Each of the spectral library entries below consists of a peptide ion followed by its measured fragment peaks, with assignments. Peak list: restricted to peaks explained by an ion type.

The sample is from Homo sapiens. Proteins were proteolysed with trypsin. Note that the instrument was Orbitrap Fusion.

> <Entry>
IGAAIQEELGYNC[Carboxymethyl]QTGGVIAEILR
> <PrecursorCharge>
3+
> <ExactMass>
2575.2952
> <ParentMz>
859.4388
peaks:
136.076,211 imm(Y)
171.113,63 b2
175.119,180 y1
242.151,194 b3
285.195,119 a4
288.205,113 y2
290.084,62 internal C[Carboxymethyl]Q
313.189,359 b4
398.277,106 a5
401.290,134 y3
426.275,160 b5
530.334,207 y4
601.372,538 y5
683.371,147 b7
714.456,899 y6
788.904,61 y14-H2O²⁺
812.422,202 b8
870.547,324 y8
925.505,145 b9
927.569,1000 y9
982.524,106 b10
1028.616,650 y10
1145.591,84 b11
1156.681,75 y11
$$$$
P(correct): 0.99

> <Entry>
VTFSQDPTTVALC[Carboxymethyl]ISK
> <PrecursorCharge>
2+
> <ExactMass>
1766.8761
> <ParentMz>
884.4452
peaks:
120.081,593 imm(F)
129.102,89 y1-H2O
147.113,76 y1
173.128,140 a2
183.113,151 b2-H2O
201.124,254 b2
207.114,102 internal FS-CO
216.099,115 internal SQ
221.129,90 internal TF-CO
234.145,230 y2
235.108,171 internal FS
244.094,133 internal QD
249.124,85 internal TF
330.183,370 b3-H2O
331.127,262 internal SQD
345.159,64 internal FSQ-H2O
346.147,72 internal ALC[Carboxymethyl]
347.230,112 y3
363.169,92 internal FSQ
417.217,82 b4-H2O
435.229,92 b4
478.196,244 internal FSQD
508.247,317 y4
545.795,58 y10²⁺
583.352,64 internal PTTVAL
621.332,167 y5
658.837,50 y12-NH3²⁺
660.303,60 b6-H2O
678.316,146 b6
692.369,405 y6
791.432,90 y7
892.489,92 y8
993.537,71 y9
1073.575,52 y10-NH3
1090.589,1000 y10
1205.619,360 y11
1316.652,52 y12-NH3
1317.649,64 y12-NH3+i
1333.684,75 y12
1420.714,130 y13
$$$$
P(correct): 0.99